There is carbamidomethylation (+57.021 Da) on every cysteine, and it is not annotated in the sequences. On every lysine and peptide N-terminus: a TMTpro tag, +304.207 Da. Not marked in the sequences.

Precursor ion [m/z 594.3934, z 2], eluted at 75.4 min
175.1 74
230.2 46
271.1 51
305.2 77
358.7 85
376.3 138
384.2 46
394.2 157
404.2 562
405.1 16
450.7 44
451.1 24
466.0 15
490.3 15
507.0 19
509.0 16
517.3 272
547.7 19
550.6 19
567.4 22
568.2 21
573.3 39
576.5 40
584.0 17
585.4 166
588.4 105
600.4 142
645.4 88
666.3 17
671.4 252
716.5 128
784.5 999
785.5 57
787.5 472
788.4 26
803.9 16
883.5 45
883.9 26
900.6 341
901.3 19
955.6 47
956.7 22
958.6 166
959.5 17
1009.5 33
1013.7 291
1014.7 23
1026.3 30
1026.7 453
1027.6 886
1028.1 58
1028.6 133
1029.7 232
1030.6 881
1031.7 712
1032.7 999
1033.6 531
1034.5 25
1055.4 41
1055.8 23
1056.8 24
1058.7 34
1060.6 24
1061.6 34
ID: VLAGAAILR
Assignment confidence: high, 99%
Other candidates: -
Calculated monoisotopic mass: 1186.7722 Da; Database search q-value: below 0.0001; Precursor neutral mass: 1186.772 Da; Residues the ladder does not order: none
Annotated peaks: {"175.1": "y1", "271.1": "y2-NH3", "376.3": "a1", "404.2": "b1", "405.1": "b1 iso1", "517.3": "b2", "585.4": "precursor-H2O^2+", "588.4": "b3", "600.4": "y6", "645.4": "b4", "671.4": "y7", "716.5": "b5", "784.5": "y8", "785.5": "y8 iso1", "787.5": "b6", "788.4": "b6 iso1", "900.6": "b7", "1013.7": "b8", "1014.7": "b8 iso1"}

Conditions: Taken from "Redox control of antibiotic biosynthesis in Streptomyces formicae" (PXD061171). Taxonomy: Streptomyces formicae. Sample details: material: whole-cell biomass; medium: SFM agar; time: 5 days growth. Protease for the digest: trypsin. Mass spectrometer Orbitrap Eclipse, fragmentation CID. Fragment m/z values are accurate only to about 0.5.